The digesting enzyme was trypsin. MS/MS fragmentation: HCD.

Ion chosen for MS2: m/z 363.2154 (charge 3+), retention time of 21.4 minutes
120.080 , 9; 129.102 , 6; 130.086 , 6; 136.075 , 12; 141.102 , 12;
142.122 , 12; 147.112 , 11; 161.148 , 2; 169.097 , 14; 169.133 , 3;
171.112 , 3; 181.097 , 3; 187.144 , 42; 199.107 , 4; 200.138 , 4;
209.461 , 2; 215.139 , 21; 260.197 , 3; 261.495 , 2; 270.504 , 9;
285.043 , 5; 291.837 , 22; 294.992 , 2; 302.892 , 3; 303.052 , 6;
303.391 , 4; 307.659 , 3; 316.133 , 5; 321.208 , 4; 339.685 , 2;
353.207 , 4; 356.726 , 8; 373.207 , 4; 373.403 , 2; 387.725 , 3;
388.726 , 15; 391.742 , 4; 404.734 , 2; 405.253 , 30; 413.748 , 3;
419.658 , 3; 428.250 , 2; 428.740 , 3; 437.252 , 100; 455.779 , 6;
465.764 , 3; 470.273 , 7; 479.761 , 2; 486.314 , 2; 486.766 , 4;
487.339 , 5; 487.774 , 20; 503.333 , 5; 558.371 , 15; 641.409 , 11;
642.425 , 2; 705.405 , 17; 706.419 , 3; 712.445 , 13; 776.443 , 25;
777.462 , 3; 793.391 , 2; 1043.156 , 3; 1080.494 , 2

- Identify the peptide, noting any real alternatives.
  ITPAM[+15.9949]AARIK
Confidence: near certain, 99%

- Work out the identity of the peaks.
  129.10 [y1-H2O]; 130.09 [y1-NH3]; 141.10 [int PA-CO]; 147.11 [y1]; 169.10 [int PA]; 171.11 [int TP-CO]; 181.10 [int TP-H2O]; 187.14 [a2]; 199.11 [int TP]; 200.14 [y3-NH3++]; 215.14 [b2]; 260.20 [y2]; 291.84 [y8+++]; 316.13 [int PAM[+15.9949]]; 321.21 [y6-CH4SO++]; 353.21 [y6++]; 356.73 [y7-CH4SO++]; 388.73 [y7++]; 405.25 [y8-CH4SO++]; 428.74 [y8-NH3++]; 437.25 [y8++]; 455.78 [y9-CH4SO++]; 487.34 [y4]; 487.77 [y9++]; 558.37 [y5]; 641.41 [y6-CH4SO]; 705.41 [y6]; 712.45 [y7-CH4SO]; 776.44 [y7]